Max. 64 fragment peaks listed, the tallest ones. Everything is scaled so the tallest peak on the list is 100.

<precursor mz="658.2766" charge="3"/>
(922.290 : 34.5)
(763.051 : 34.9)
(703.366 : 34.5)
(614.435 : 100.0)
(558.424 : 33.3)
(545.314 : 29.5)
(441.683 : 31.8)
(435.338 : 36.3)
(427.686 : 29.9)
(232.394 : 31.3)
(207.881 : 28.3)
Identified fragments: 545.314 y5, 703.366 y7 +AS
Likeliest peptide: DMMASAC[Carbamidomethyl]WWMASPSSVR
Confidence: 0.60
Other candidates: anything else - 0.40
Measured neutral mass: 1971.808 Da

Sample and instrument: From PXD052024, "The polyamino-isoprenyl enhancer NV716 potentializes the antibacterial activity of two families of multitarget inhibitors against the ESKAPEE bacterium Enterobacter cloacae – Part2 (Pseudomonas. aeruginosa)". Material from Pseudomonas aeruginosa BWHPSA046 was analysed. Experimental condition: strain: PAO1; material: total cell lysate; extract: streptavidin enrichment of desthiobiotin-clicked proteins. The peptides come from proteins digested with trypsin. Tandem mass spectra were obtained on Q Exactive Plus. Charge deconvolution was applied to those fragments whose charge was readable.